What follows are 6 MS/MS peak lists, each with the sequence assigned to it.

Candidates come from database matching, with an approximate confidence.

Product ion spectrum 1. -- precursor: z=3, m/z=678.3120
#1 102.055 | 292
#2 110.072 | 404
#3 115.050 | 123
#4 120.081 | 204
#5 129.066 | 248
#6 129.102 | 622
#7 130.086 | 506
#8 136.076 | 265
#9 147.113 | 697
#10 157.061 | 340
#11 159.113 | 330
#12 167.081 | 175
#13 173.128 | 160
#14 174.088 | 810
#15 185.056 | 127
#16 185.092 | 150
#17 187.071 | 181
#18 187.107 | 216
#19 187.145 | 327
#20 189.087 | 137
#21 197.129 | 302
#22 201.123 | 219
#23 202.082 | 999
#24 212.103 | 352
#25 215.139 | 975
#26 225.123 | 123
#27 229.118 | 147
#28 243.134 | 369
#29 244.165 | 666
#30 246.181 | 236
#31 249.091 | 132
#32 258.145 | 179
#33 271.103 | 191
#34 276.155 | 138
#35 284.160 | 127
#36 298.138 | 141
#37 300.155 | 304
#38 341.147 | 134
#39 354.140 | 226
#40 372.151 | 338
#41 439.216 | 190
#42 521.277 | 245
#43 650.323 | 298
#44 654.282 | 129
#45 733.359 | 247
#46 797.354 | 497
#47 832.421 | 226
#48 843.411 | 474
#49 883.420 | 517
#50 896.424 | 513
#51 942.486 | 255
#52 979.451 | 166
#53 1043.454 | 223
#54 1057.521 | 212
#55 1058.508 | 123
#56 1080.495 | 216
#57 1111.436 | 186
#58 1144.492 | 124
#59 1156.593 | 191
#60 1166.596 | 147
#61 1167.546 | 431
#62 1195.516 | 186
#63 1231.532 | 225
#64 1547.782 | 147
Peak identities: immonium E 102.06, y1-H2O 129.10, y1-NH3 130.09, y1 147.11, a2 174.09, b2-NH3 185.06, b2 202.08, y2 246.18, b3-H2O 271.10, int IDA 300.16, b4-H2O 372.15, y5 521.28, y6 650.32, y7-CH4SO 733.36, y7 797.35, y8-CH4SO 832.42, y8 896.42, y9 1043.45, y10 1144.49, y11-CH4SO 1167.55, y11 1231.53
Top hit: NSSTIDALSTM[Oxidation]VM[Oxidation]EGSMVK (high)
Matched intensity: 43%
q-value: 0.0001
From protein: Glyceraldehyde-3-phosphate dehydrogenase 1 (gapA, P09124)
Protein positions: 290-308
Precursor neutral mass: 2031.914 Da
Residues whose order the peaks leave open: N1-S2, S3-L8, G15-M17

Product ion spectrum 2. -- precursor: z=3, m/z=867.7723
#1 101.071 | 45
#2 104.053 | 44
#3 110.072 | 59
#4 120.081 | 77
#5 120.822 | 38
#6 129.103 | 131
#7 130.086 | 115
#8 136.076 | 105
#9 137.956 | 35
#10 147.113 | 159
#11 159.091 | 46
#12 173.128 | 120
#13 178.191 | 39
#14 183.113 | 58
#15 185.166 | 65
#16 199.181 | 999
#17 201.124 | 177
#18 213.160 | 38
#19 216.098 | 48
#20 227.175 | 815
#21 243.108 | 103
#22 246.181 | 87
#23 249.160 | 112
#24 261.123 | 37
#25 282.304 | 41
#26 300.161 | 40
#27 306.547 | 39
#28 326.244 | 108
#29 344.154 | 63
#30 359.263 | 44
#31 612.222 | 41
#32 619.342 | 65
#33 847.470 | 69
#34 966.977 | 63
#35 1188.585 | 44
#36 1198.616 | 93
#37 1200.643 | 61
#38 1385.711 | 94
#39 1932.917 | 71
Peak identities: immonium Q 101.07, immonium M 104.05, immonium H 110.07, y1-H2O 129.10, y1-NH3 130.09, y1 147.11, immonium W 159.09, int VT-CO 173.13, int VT-H2O 183.11, int IV-CO 185.17, a2 199.18, int VT 201.12, int IV 213.16, int TN 216.10, b2 227.18, int NQ 243.11, y2 246.18, b3 326.24, int TNQ 344.15, y3 359.26, y5 619.34, y7 847.47, y10 1198.62, y16 1932.92
Top hit: LIVTNQTTMSQWDVHDIMELVK (fairly high)
Matched intensity: 81%
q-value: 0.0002
From protein: 4-hydroxy-3-methylbut-2-enyl diphosphate reductase (ispH, P54473)
Protein positions: 164-185
Precursor neutral mass: 2600.295 Da
Residues whose order the peaks leave open: T4-Q6, T7-W12, D13-H15, D16-I17, M18-E19

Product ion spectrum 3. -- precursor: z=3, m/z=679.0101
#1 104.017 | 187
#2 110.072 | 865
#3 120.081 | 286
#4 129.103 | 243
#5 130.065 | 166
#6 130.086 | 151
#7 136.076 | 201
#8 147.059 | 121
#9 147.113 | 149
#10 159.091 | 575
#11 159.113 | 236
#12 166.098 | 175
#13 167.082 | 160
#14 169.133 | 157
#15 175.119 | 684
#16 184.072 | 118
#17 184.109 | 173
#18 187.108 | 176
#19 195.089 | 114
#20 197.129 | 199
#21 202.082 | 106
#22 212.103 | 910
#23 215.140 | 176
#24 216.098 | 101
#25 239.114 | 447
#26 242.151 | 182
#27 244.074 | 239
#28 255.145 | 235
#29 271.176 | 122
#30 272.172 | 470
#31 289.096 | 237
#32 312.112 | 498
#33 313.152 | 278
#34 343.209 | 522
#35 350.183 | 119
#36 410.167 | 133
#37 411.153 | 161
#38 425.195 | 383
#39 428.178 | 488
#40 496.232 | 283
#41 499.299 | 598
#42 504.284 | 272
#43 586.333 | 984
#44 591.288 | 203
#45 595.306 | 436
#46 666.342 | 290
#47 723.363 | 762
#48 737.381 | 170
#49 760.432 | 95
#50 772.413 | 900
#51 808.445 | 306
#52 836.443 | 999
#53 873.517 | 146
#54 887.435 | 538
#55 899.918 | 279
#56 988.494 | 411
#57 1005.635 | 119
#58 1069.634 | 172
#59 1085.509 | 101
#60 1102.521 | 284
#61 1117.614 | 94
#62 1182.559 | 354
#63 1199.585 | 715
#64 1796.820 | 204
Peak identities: immonium H 110.07, a1 147.06, immonium W 159.09, y1 175.12, int PN-CO 184.11, int PN 212.10, int NT 216.10, int AVA 242.15, y2-NH3 255.15, y2 272.17, b2 312.11, int PNT 313.15, y3 343.21, b3 425.20, int PNTD 428.18, b4 496.23, y5 499.30, y6 586.33, y11-H2O²⁺ 591.29, b5 595.31, b6 666.34, b7 723.36, y7 772.41, a8 808.45, b8 836.44, y8 887.44, y9 988.49, y10-NH3 1085.51, y10 1102.52, y11-NH3 1182.56, y11 1199.59
Top hit: C[+71.0371]HLAVAGLPNTDWSGVAPR (fairly high)
From protein: ATP phosphoribosyltransferase (hisG, O34520)
Protein positions: 95-113
Precursor neutral mass: 2034.008 Da

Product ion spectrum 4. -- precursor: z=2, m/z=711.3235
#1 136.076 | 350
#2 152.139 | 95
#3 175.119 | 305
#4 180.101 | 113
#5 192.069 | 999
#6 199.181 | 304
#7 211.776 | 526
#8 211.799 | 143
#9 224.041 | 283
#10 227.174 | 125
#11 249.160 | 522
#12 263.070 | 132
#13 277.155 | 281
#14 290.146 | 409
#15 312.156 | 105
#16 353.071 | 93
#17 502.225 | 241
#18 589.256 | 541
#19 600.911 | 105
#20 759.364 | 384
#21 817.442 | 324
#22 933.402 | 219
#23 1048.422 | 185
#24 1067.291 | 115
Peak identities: y1 175.12, a2 199.18, b2 227.17, y2 290.15, y4 502.23, y5 589.26, y7 759.36, y8 933.40, y9 1048.42
Top hit: ILM[+15.9949]DC[+71.0371]GISPDDR (fairly high)
Precursor neutral mass: 1420.632 Da

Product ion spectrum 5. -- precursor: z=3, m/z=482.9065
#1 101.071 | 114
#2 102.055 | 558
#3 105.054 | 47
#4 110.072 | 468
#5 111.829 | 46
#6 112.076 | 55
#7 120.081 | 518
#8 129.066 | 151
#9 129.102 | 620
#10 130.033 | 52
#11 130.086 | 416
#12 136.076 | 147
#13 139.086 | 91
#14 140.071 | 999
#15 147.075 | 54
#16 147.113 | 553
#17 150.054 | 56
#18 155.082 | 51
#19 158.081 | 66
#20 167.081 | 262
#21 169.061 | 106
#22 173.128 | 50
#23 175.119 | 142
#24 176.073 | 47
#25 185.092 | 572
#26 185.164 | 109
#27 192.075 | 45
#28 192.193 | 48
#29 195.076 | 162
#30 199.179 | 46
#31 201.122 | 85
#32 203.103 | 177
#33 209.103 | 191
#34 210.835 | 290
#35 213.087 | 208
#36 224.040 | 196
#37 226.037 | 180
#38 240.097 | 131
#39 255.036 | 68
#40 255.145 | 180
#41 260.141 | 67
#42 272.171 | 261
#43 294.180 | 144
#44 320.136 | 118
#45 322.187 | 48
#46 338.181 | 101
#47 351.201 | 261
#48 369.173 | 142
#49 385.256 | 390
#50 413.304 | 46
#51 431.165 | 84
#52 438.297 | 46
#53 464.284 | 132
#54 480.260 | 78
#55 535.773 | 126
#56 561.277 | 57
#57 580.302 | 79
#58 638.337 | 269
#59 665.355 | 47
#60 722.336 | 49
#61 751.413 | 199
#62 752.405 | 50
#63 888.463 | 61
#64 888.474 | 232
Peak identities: immonium Q 101.07, a1 102.06, immonium H 110.07, immonium F 120.08, y1-H2O 129.10, y1-NH3 130.09, y1 147.11, a2 203.10, b2-H2O 213.09, y2 294.18, int AHL 322.19, y3 351.20, y4 464.28, y8²⁺ 480.26, y9-NH3²⁺ 535.77, y5 638.34, y6 751.41, y7 888.47
Top hit: ETEQAHLC[+71.0371]LGFK (fairly high)
From protein: Uncharacterized zinc protease YmxG (ymxG, Q04805)
Protein positions: 231-242
Precursor neutral mass: 1445.698 Da

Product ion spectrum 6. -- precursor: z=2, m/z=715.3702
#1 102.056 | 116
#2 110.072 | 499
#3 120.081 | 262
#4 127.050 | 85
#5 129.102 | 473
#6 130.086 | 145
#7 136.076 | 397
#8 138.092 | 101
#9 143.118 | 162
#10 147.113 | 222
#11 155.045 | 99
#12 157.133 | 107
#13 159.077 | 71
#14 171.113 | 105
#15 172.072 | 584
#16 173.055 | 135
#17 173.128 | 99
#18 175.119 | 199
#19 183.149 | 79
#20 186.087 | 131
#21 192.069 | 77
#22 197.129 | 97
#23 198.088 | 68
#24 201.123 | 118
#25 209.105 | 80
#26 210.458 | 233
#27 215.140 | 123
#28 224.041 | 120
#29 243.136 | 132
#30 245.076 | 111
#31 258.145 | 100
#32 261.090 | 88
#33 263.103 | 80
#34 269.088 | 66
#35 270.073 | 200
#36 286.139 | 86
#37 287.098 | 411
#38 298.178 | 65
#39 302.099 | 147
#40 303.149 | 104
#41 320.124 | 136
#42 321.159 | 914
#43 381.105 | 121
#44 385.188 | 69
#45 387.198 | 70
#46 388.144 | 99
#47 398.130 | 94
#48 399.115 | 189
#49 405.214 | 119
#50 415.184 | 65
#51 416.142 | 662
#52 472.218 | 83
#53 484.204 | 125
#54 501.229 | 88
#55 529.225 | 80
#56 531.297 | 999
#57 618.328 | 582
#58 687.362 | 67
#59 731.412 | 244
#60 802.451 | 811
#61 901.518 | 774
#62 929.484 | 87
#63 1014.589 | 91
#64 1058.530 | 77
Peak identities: immonium E 102.06, y1-H2O 129.10, y1-NH3 130.09, int VA-CO 143.12, y1 147.11, b2-NH3 155.05, int VA 171.11, b2 172.07, int GD 173.06, int LS-CO 173.13, int LS 201.12, int EI-CO 215.14, int EI 243.14, int DE 245.08, b3-H2O 269.09, b3-NH3 270.07, b3 287.10, int LSP 298.18, int GDE 302.10, y2-H2O 303.15, y2 321.16, int PIC[+71.0371] 385.19, a4 388.14, b4-H2O 398.13, b4-NH3 399.12, int GDEI 415.18, b4 416.14, a5 501.23, b5 529.23, y4 531.30, y5 618.33, y6 731.41, y7 802.45, y8 901.52
Top hit: NGDEIVALSPIC[+71.0371]K (fairly high)
From protein: Menaquinol:cytochrome c reductase iron-sulfur subunit (qcrA, P46911)
Protein positions: 89-101
Precursor neutral mass: 1428.726 Da

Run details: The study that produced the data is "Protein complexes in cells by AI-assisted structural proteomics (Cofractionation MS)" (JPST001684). Taxon: Bacillus subtilis subsp. subtilis str. 168. B. subtilis 168 cells crosslinked in cell with DSSO or untreated, lysed, native size-exclusion co-fractionation, trypsin digestion, C18 cleanup; label-free LC-MS/MS on Q Exactive HF with Ultimate 3000, 90 min gradient; MaxQuant peak lists. Digestion: trypsin.